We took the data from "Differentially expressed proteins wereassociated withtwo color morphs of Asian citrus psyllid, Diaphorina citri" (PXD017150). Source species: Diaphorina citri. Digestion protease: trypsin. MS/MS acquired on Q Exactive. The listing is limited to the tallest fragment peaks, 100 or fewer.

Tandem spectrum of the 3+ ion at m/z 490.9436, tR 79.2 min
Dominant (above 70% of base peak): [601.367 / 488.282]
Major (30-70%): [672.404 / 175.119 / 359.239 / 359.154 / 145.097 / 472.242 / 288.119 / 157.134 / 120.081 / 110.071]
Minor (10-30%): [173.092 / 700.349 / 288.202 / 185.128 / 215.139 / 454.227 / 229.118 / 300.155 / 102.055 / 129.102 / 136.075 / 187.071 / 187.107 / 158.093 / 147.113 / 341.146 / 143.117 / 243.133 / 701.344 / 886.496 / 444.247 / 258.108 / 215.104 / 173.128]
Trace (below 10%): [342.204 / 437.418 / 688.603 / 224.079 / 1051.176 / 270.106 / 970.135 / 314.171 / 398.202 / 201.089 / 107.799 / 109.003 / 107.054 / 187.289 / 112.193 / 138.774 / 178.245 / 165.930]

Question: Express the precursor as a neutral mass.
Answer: First m/z − 1.00728, then × 3: 1469.809 Da.

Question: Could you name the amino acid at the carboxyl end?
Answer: Arginine [R].

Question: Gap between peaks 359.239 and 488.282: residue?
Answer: Subtraction gives 129.043, which matches the residue mass of glutamate (E) (129.043).

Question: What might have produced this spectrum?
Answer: TADAIIDVALEAIR [99%]

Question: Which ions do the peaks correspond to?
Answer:
E immonium: 102.06
a2: 145.10
internal-AI-28: 157.13
y1-17: 158.09
b2: 173.09
y1: 175.12
internal-AI: 185.13
internal-AD: 187.07
internal-DV-28: 187.11
internal-EA: 201.09
internal-DV: 215.10
internal-LE-28: 215.14
internal-ID: 229.12
internal-LE: 243.13
internal-ADA: 258.11
b3-18: 270.11
b3: 288.12
y2: 288.20
internal-DAI: 300.16
internal-ALE: 314.17
b4-18: 341.15
internal-IID: 342.20
b4: 359.15
y3: 359.24
a5: 444.25
b5-18: 454.23
b5: 472.24
y4: 488.28
y5: 601.37
y6: 672.40
b7: 700.35
y8: 886.50

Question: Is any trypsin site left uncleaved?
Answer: None were missed.

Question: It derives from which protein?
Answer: protein disulfide-isomerase (LOC103523841, A0A3Q0JKU9), residues 117 to 130.

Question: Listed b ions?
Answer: b2, b3, b4, b5 and b7.

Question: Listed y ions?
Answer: y1, y2, y3, y4, y5, y6 and y8.